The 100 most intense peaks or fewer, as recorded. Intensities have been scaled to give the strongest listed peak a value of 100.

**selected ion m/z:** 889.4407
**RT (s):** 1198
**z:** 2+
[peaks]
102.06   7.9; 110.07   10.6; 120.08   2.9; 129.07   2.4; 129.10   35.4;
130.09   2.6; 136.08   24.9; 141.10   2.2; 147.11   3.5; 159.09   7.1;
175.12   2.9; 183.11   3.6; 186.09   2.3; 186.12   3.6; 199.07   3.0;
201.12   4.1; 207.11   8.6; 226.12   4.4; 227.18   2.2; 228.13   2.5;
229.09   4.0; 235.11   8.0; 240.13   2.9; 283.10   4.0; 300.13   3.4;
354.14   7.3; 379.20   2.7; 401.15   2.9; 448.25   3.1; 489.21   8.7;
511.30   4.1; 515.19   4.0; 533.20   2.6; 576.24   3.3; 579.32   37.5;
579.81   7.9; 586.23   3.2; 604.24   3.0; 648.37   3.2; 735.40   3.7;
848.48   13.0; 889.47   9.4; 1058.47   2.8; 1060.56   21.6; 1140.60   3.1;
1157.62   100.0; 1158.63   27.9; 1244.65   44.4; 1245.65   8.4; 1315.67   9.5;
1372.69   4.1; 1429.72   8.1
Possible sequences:
- YANGGASPPDLSSITTAR, probability 99%
Mods: none
Formula: C75H120N22O28
Theoretical neutral mass: 1776.8642 Da
Intensity explained: 71%
Cleavages seen: 12 of 17
Organism: Plasmodium falciparum
Residues whose order the peaks leave open: Y1-A2, P9-D10, S13-I14, T15-A17
Assignments: 129.07 is internal GA | 136.08 is immonium Y | 175.12 is y1 | 183.11 is internal LS-H2O | 186.09 is internal AN | 201.12 is internal LS | 207.11 is a2 | 229.09 is internal NGG | 235.11 is b2 | 300.13 is internal ANGG | 448.25 is y4 | 579.32 is y11 2+ | 579.81 is y11 2+ M+1 | 604.24 is b7-NH3 | 648.37 is y6 | 735.40 is y7 | 848.48 is y8 | 1060.56 is y10 | 1140.60 is y11-NH3 | 1157.62 is y11 | 1158.63 is y11 M+1 | 1244.65 is y12 | 1245.65 is y12 M+1 | 1315.67 is y13 | 1372.69 is y14 | 1429.72 is y15

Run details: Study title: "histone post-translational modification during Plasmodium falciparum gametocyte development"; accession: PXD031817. Origin (species): Plasmodium falciparum 3D7. The sample: strain: 3D7; material: gametocytes; extract: acid-extracted histones, in-gel digest. Proteins were digested with trypsin. What were the spectra measured on? Q Exactive Plus.